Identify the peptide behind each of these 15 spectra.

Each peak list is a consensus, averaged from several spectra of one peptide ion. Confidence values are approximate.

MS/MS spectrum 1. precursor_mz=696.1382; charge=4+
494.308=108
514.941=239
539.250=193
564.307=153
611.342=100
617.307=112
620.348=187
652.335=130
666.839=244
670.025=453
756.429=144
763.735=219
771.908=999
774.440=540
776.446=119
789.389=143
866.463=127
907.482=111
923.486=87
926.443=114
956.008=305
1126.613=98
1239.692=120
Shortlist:
1. GKPPLPPSPPGTLPIVGHLHHIGPQTH 90%
Backbone bonds with an ion: 12 of 26; Protein's organism: Zea mays; Order not shown by the fragments: G1-L5, P6-S8, G11-T12, P14-I15, G17-L19, G23-H27
Interpreted peaks:
514.941 → y14+++
539.250 → y5
611.342 → b13-H2O++
617.307 → y11++
620.348 → b13++
652.335 → y6
666.839 → y12++
670.025 → y19+++
756.429 → b8-H2O
763.735 → y22+++
771.908 → y14++
774.440 → b8
789.389 → y7
907.482 → y17++
926.443 → y8
956.008 → y18++
1126.613 → b12
1239.692 → b13

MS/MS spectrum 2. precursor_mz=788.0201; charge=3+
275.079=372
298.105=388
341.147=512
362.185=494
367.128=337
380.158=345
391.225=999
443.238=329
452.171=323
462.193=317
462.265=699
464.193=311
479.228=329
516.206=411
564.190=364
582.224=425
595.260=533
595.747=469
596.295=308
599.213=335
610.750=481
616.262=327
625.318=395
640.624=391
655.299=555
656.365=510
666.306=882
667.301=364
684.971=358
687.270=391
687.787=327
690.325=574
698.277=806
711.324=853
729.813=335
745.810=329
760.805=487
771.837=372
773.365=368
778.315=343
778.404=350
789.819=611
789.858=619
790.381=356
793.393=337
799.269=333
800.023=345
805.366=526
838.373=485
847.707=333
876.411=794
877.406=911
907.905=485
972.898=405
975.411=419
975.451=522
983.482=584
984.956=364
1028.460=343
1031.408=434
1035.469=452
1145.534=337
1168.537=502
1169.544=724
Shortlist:
1. FC(+57.02)LEHGTEGWYSALDHHFR 90%
Backbone bonds with an ion: 5 of 18; Order not shown by the fragments: F1-H5, G6-G9, Y11-L14, H16-R19
Interpreted peaks:
516.206 → b9++
596.295 → y4
666.306 → y10++
687.270 → b5
711.324 → y5
760.805 → b13-H2O++
838.373 → y14++
1031.408 → b9
1145.534 → y9

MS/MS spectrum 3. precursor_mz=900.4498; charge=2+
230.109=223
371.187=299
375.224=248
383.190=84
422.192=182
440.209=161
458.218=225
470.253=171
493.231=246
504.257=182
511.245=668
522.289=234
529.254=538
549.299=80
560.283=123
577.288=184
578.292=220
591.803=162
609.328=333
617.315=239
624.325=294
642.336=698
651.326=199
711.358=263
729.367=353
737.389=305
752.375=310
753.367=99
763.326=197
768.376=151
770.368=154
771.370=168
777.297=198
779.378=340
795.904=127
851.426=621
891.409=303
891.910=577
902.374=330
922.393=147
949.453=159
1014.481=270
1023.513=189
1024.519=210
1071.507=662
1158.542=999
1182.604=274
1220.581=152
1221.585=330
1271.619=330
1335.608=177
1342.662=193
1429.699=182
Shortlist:
1. ELQSALSGYNQSFSLR 99%
Backbone bonds with an ion: 12 of 15; Order not shown by the fragments: E1-L2, S14-R16
Interpreted peaks:
371.187 → b3
375.224 → y3
440.209 → b4-H2O
458.218 → b4
511.245 → b5-H2O
522.289 → y4
529.254 → b5
609.328 → y5
624.325 → b6-H2O
642.336 → b6
711.358 → b7-H2O
729.367 → b7
737.389 → y6
768.376 → b8-H2O
770.368 → y14-H2O++
779.378 → y14++
851.426 → y7
891.910 → parent-NH3++
949.453 → b9
1014.481 → y8
1071.507 → y9
1158.542 → y10
1271.619 → y11
1342.662 → y12
1429.699 → y13

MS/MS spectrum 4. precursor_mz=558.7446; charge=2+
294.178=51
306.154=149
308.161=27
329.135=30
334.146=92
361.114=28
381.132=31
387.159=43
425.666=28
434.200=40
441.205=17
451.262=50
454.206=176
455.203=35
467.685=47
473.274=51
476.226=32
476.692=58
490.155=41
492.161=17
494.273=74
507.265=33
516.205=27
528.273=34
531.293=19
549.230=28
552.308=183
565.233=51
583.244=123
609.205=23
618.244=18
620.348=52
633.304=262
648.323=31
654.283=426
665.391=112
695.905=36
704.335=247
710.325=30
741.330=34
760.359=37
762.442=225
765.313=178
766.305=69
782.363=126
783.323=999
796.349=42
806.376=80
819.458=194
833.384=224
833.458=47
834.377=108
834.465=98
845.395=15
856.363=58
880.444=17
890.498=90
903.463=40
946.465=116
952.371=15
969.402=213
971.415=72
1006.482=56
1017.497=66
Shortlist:
1. FWEAEC(+57.02)FK 99%
Backbone bonds with an ion: 6 of 7; Order not shown by the fragments: F7-K8
Interpreted peaks:
294.178 → y2
306.154 → a2
361.114 → internal AEC(+57.02)
387.159 → internal WEA
454.206 → y3
455.203 → y3 13C
476.692 → y7-NH3++
490.155 → internal EAEC(+57.02)
516.205 → internal WEAE
565.233 → y4-H2O
583.244 → y4
654.283 → y5
765.313 → y6-H2O
766.305 → y6-NH3
783.323 → y6
969.402 → y7

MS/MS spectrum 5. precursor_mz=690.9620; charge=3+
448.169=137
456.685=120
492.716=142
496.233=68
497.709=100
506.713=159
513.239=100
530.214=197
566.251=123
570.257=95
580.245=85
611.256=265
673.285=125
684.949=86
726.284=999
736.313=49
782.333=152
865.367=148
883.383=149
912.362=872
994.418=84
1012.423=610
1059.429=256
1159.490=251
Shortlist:
1. FDLHGPDTEFWDDFDSK 99%
Backbone bonds with an ion: 9 of 16; Order not shown by the fragments: F1-H4, P6-D7, F14-K17
Interpreted peaks:
448.169 → y7-NH3++
456.685 → y7++
496.233 → y4
497.709 → b9-H2O++
506.713 → b9++
513.239 → b4
530.214 → y8++
570.257 → b5
580.245 → b10++
611.256 → y5
673.285 → b11++
684.949 → parent-H2O+++
726.284 → y6
782.333 → b7
865.367 → b8-H2O
883.383 → b8
912.362 → y7
994.418 → b9-H2O
1012.423 → b9
1059.429 → y8
1159.490 → b10

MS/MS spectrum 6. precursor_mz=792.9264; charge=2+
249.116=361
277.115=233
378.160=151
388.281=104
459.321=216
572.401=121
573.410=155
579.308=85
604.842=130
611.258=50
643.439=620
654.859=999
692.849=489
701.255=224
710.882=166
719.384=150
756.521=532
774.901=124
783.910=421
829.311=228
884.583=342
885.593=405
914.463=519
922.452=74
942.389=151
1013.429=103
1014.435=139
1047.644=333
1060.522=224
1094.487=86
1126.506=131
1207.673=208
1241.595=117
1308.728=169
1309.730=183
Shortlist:
1. FETC(+57.02)YQIALAIKK 99%
Backbone bonds with an ion: 10 of 12; Order not shown by the fragments: I11-K13
Interpreted peaks:
249.116 → a2
277.115 → b2
378.160 → b3
388.281 → y3
459.321 → y4
572.401 → y5
643.439 → y6
654.859 → y11++
701.255 → b5
719.384 → y12++
756.521 → y7
783.910 → parent-H2O++
829.311 → b6
884.583 → y8
942.389 → b7
1013.429 → b8
1047.644 → y9
1126.506 → b9
1207.673 → y10
1308.728 → y11
1309.730 → y11 13C

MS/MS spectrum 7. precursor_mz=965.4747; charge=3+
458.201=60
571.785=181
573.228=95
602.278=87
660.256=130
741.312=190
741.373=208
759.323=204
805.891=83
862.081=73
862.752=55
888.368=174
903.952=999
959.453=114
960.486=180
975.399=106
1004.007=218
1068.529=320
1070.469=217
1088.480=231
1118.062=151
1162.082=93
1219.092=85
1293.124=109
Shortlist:
1. FYFDSVESLPVEPLEPSDLKPENSR 90%
Backbone bonds with an ion: 12 of 24; Order not shown by the fragments: F1-Y2, P10-V11, P13-E15, P16-K20, P21-R25
Interpreted peaks:
458.201 → b3
571.785 → y10++
573.228 → b4
602.278 → y5
660.256 → b5
741.312 → b6-H2O
741.373 → y13++
759.323 → b6
805.891 → y14++
862.081 → y23+++
888.368 → b7
903.952 → y16++
959.453 → parent-H2O+++
960.486 → y17++
975.399 → b8
1004.007 → y18++
1068.529 → y19++
1070.469 → b9-H2O
1088.480 → b9
1118.062 → y20++
1219.092 → y22++

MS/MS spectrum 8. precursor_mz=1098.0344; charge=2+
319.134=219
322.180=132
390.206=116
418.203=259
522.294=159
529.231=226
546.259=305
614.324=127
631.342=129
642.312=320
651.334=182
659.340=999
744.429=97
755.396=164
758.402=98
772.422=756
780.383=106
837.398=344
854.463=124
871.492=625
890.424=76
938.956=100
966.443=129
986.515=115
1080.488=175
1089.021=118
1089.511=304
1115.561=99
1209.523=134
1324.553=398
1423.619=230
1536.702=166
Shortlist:
1. GFNVQILVDENEGEESIFR 99%
Backbone bonds with an ion: 14 of 18; Order not shown by the fragments: G1-N3, S16-I17, F18-R19
Interpreted peaks:
319.134 → b3
322.180 → y2
390.206 → a4
418.203 → b4
522.294 → y4
529.231 → b5-NH3
546.259 → b5
631.342 → a6
642.312 → b6-NH3
651.334 → y5
659.340 → b6
744.429 → a7
755.396 → b7-NH3
772.422 → b7
780.383 → y6
837.398 → y7
854.463 → b8-NH3
871.492 → b8
938.956 → y16++
966.443 → y8
986.515 → b9
1080.488 → y9
1089.021 → parent-H2O++
1089.511 → parent-NH3++
1115.561 → b10
1209.523 → y10
1324.553 → y11
1423.619 → y12
1536.702 → y13

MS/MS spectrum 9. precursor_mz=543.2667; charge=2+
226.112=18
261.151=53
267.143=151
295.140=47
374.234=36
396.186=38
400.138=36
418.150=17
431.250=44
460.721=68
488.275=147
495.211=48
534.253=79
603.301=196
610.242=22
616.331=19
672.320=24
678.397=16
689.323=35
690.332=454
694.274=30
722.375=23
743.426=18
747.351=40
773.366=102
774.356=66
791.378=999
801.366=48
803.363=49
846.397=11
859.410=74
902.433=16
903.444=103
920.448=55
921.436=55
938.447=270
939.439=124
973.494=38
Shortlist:
1. FFTSDGGLNK 99%
Backbone bonds with an ion: 8 of 9; Order not shown by the fragments: N9-K10
Interpreted peaks:
261.151 → y2
267.143 → a2
295.140 → b2
374.234 → y3
396.186 → b3
431.250 → y4
460.721 → y9-H2O++
488.275 → y5
534.253 → parent-H2O++
603.301 → y6
672.320 → y7-H2O
690.332 → y7
694.274 → b7-H2O
773.366 → y8-H2O
774.356 → y8-NH3
791.378 → y8
938.447 → y9
939.439 → y9 13C

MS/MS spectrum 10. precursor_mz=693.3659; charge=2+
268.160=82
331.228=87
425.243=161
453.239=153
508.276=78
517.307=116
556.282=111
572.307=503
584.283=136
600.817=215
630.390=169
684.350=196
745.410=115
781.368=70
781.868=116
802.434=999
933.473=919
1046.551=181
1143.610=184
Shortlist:
1. GGAGPIMGDLWALK 99%
Backbone bonds with an ion: 9 of 13; Order not shown by the fragments: G1-A3, A12-K14
Interpreted peaks:
268.160 → internal GPI
331.228 → y3
425.243 → a6
453.239 → b6
517.307 → y4
556.282 → a7
572.307 → y10++
584.283 → b7
600.817 → y11++
630.390 → y5
684.350 → parent-H2O++
745.410 → y6
802.434 → y7
933.473 → y8
1046.551 → y9
1143.610 → y10

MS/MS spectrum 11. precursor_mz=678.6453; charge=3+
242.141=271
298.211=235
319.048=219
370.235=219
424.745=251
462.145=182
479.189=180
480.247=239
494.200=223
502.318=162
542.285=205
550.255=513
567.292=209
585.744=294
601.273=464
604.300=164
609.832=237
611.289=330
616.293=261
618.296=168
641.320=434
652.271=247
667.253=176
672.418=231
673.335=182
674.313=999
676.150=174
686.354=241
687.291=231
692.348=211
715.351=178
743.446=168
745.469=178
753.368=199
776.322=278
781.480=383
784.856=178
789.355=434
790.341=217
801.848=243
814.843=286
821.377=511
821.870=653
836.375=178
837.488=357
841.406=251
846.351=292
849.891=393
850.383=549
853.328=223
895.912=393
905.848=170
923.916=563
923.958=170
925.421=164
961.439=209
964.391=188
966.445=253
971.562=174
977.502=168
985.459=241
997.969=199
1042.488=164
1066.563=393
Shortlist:
1. GMFGFFFTGGPVHN(+0.98)FGDAK 90%
Backbone bonds with an ion: 8 of 18; Order not shown by the fragments: G1-F3, F7-T8, P11-V12, N14-K19
Interpreted peaks:
550.255 → y11++
652.271 → y6
674.313 → y13++
687.291 → b6
789.355 → y7
821.377 → y15++
821.870 → y15++ 13C
849.891 → y16++
850.383 → y16++ 13C
985.459 → y9
1042.488 → y10

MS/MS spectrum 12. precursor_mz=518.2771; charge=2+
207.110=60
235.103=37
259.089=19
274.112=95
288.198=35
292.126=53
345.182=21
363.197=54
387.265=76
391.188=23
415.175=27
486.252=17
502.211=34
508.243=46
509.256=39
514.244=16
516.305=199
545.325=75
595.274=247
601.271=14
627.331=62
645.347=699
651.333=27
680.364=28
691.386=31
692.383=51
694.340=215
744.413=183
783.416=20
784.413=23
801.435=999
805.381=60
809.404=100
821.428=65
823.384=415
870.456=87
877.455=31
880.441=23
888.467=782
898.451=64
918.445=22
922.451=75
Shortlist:
1. FSGVEEVIR 99%
Backbone bonds with an ion: 7 of 8; Order not shown by the fragments: I8-R9
Interpreted peaks:
207.110 → a2
235.103 → b2
259.089 → internal EE
274.112 → b3-H2O
288.198 → y2
292.126 → b3
363.197 → a4
387.265 → y3
391.188 → b4
415.175 → internal GVEE
516.305 → y4
627.331 → y5-H2O
645.347 → y5
744.413 → y6
783.416 → y7-H2O
784.413 → y7-NH3
801.435 → y7
870.456 → y8-H2O
888.467 → y8

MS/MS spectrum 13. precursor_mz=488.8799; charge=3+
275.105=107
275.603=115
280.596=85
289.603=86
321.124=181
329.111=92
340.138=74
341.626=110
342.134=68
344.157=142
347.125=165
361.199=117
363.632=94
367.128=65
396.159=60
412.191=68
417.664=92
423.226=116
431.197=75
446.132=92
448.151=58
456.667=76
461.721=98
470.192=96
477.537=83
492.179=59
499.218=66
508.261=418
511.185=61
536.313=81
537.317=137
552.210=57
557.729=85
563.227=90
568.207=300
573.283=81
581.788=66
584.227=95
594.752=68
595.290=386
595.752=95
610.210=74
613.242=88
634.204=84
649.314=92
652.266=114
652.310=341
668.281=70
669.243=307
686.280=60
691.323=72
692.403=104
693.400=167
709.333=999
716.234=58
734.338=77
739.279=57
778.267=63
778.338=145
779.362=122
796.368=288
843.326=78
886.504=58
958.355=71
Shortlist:
1. GSNHN(+0.98)GTSGGSFWR 95%
Backbone bonds with an ion: 9 of 13; Order not shown by the fragments: G1-H4, W13-R14
Interpreted peaks:
275.603 → b6-H2O++
361.199 → y2
367.128 → internal NHN(+0.98)
396.159 → b4
508.261 → y3
511.185 → b5
568.207 → b6
594.752 → y11-H2O++
595.290 → y4
652.266 → y12-NH3++
652.310 → y5
669.243 → b7
691.323 → y6-H2O
709.333 → y6
778.338 → y7-H2O
796.368 → y7

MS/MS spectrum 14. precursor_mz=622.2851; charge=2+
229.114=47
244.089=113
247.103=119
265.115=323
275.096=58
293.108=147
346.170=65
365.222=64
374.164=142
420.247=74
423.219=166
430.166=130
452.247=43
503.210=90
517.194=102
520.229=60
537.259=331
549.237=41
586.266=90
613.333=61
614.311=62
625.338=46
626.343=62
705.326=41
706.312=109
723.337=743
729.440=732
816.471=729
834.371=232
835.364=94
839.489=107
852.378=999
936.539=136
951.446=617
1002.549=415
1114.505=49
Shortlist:
1. EYVEWNFEK 99%
Backbone bonds with an ion: 6 of 8; Order not shown by the fragments: F7-K9
Interpreted peaks:
229.114 → internal VE
265.115 → a2
275.096 → b2-H2O
293.108 → b2
374.164 → b3-H2O
423.219 → y3
430.166 → internal EWN
503.210 → b4-H2O
520.229 → y4-NH3
537.259 → y4
705.326 → y5-H2O
706.312 → y5-NH3
723.337 → y5
834.371 → y6-H2O
835.364 → y6-H2O 13C
852.378 → y6
951.446 → y7
1114.505 → y8

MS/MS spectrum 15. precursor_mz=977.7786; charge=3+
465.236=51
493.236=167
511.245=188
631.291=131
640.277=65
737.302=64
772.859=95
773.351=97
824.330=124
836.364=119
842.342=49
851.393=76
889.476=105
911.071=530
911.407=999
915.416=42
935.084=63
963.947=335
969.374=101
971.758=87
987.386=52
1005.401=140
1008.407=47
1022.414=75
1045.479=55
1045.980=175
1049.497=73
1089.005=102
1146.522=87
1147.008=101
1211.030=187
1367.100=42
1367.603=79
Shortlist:
1. EAPNVEDSYPERPGEPDC(+57.02)PYLLNNR 90%
Backbone bonds with an ion: 11 of 24; Order not shown by the fragments: E1-A2, P3-V5, E11-R12, P13-E15, P16-D17, P19-R25
Interpreted peaks:
493.236 → b5-H2O
511.245 → b5
631.291 → y10++
640.277 → b6
737.302 → b7-H2O
772.859 → y13++
773.351 → y13++ 13C
824.330 → b8-H2O
842.342 → b8
889.476 → y7
911.071 → y23+++
911.407 → y23+++ 13C
915.416 → y15++
963.947 → y16++
971.758 → parent-H2O+++
987.386 → b9-H2O
1005.401 → b9
1045.479 → y17++
1049.497 → y8
1089.005 → y18++
1146.522 → y19++
1147.008 → y19++ 13C
1211.030 → y20++

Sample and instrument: The sample derives from Zea mays. Fragmentation | CID.